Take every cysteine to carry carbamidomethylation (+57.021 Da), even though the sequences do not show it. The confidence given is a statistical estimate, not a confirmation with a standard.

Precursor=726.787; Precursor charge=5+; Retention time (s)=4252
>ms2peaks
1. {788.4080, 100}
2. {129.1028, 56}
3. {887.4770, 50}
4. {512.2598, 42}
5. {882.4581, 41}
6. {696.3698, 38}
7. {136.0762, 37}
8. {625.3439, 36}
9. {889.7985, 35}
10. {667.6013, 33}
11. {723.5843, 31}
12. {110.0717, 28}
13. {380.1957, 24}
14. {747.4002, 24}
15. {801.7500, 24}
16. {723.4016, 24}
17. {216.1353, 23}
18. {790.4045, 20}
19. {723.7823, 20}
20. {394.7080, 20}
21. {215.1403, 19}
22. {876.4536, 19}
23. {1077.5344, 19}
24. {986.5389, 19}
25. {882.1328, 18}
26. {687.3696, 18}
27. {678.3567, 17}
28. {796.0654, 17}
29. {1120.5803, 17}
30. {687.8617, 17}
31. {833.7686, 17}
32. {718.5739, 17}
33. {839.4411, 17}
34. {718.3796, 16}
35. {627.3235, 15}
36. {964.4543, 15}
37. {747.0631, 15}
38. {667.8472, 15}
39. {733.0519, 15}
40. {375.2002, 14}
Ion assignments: {"375.20": "y3+", "512.26": "y4+", "625.34": "y5+", "788.41": "y6+", "394.71": "y6++", "887.48": "y7+", "986.54": "y8+", "747.06": "y19+++", "678.36": "y29^5", "380.20": "b3+", "964.45": "b8+", "1077.53": "b9+", "696.37": "b12++", "1120.58": "b20++", "801.75": "b21+++", "839.44": "b22+++", "882.13": "b23+++", "129.10": "y1-H2O+", "687.37": "b12-H2O++", "687.86": "b12-NH3++", "215.14": "a2+", "216.14": "internal SK", "110.07": "imm(H)", "136.08": "imm(Y)", "747.40": "y19+++ M+1"}
Peptide: ELHLNNNELSKVPSGLGEHK[Carbamyl]YIQVVYLHNNK (long shot, 30%); else none of these (likely, 70%)

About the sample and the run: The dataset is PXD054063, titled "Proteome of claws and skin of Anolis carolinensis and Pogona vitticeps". Species in the dataset: Anolis carolinensis and Pogona vitticeps. Experimental condition: material: back skin. Protein cleavage by trypsin. Fragmentation was carried out by HCD, with Orbitrap Exploris 480 as the instrument.